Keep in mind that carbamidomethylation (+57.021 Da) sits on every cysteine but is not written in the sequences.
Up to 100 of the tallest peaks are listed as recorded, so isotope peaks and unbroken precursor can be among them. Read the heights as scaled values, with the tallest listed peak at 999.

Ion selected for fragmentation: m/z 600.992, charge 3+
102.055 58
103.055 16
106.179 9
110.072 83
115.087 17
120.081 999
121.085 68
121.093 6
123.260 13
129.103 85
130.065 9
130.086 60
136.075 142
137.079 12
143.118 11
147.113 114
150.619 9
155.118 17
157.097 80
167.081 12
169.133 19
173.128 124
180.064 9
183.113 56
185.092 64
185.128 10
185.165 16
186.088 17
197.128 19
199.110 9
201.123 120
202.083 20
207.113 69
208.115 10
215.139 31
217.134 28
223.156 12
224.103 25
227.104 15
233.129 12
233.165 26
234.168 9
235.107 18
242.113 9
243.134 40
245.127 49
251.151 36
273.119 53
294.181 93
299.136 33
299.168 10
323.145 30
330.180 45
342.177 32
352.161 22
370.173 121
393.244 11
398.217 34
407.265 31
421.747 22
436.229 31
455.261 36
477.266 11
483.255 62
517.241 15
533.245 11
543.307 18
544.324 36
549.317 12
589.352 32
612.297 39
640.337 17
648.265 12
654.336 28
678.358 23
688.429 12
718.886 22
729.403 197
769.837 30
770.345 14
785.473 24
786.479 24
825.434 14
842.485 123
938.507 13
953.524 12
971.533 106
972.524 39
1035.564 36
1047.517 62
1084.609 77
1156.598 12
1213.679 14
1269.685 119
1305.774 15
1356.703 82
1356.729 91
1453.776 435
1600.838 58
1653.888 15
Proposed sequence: LSFPSGGAIELGQHLFK [very strong]
Elemental formula: C84H129N21O23
Theoretical neutral mass: 1799.9570 Da
Backbone bonds with an ion: 12 of 16
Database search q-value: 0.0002
Organism: Danio rerio
Order not fixed by the main ion series: L1-S2, G6-A8, G12-Q13
Ions assigned: 120.08 F immonium | 1453.78 y14+ | 729.40 y6+ | 173.13 a2+ | 842.49 y7+ | 370.17 internal-PSGGA | 201.12 b2+ | 1269.69 y12+ | 147.11 y1+ | 971.53 y8+ | 294.18 y2+ | 1356.73 y13+ | 129.10 y1-H2O+ | 110.07 H immonium | 157.10 internal-PS-CO | 1084.61 y9+ | 207.11 internal-SF-CO | 121.09 F immonium 13C | 185.09 internal-PS | 483.26 internal-PSGGAI | 130.09 y1-NH3+ | 102.06 E immonium | 1600.84 y15+ | 183.11 b2-H2O+ | 273.12 internal-SGGA | 245.13 internal-FP | 330.18 b3-H2O+ | 243.13 internal-IE | 544.32 y4+ | 251.15 internal-HL | 398.22 internal-HLF | 299.14 internal-PSGG | 407.27 y3+ | 436.23 internal-LGQH | 215.14 internal-IE-CO | 323.15 internal-GQH | 217.13 internal-FP-CO | 224.10 internal-PSG-H2O | 421.75 y7++ | 718.89 y14-NH3++ | 202.08 internal-SGG | 235.11 internal-SF | 186.09 internal-GQ | 953.52 y8-H2O+ | 223.16 internal-HL-CO | 167.08 internal-PS-H2O | 477.27 y8-H2O++ | 185.13 internal-AI | 208.12 internal-SF-CO 13C | 299.17 internal-LGQ | 242.11 internal-PSG

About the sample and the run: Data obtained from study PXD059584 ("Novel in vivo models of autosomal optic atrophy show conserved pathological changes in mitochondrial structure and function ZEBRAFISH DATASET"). Taxon: Danio rerio. 25 larval heads lysed in LYSE buffer with beads and sonication; iST kit (PreOmics) digestion; C18 nano-LC (Ultimate 3000 RSLCnano) on Q Exactive, HCD; MaxQuant label-free quantification. The sample: material: larval heads. Proteolysis was carried out with trypsin. Which instrument? Q Exactive. Multiply charged fragments may be listed at their singly charged m/z, since the data were charge-deconvoluted.